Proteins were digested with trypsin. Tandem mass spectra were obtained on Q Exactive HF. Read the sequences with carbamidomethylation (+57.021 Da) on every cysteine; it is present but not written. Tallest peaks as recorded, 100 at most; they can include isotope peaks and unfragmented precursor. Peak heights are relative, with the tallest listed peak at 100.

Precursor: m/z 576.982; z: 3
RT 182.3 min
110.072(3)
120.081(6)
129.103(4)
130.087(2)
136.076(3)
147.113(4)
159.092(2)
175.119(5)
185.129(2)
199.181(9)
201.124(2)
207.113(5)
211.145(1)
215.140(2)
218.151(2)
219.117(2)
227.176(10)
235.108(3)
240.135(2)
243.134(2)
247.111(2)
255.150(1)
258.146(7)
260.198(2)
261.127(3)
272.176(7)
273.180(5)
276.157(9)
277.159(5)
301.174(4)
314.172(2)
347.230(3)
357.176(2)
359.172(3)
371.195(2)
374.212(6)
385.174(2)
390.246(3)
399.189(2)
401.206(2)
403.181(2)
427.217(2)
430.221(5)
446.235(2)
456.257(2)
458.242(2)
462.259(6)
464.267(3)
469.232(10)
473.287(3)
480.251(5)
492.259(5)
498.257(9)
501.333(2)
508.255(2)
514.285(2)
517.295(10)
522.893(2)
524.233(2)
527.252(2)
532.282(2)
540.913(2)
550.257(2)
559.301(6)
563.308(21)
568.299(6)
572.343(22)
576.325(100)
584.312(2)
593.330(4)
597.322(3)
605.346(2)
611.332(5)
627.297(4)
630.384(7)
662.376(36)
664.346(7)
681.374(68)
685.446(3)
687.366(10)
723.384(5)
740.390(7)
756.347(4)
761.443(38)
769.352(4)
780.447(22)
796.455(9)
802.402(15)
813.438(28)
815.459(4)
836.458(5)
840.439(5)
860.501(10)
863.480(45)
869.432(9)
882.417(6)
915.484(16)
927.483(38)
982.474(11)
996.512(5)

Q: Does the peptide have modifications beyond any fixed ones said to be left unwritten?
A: No.

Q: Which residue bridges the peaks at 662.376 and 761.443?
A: Measured gap 99.067 versus residue mass 99.068: a match to valine (V).

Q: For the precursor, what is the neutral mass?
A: Mass (neutral) 1727.924 Da, computed as (m/z − 1.00728) × 3.

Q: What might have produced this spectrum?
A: IEASPLEEVVVTDSIK
Assignment confidence: secure
Also possible: -

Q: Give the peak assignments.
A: 129.103 is y_1-H2O, 130.087 is y_1-NH3, 147.113 is y_1, 215.140 is a_2, 243.134 is b_2, 260.198 is y_2, 314.172 is b_3, 347.230 is y_3, 385.174 is int. EASP, 401.206 is b_4, 403.181 is int. VTDS, 427.217 is int. SPLE, 462.259 is y_4, 469.232 is int. PLEE, 480.251 is b_5-H2O, 498.257 is b_5, 563.308 is y_5, 568.299 is int. PLEEV, 593.330 is b_6-H2O, 611.332 is b_6, 662.376 is y_6, 740.390 is b_7, 761.443 is y_7, 860.501 is y_8, 869.432 is b_8

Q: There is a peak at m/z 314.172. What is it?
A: m/z 314.172 is identified as b_3, representing the first 3 residues (IEA), charge 1+.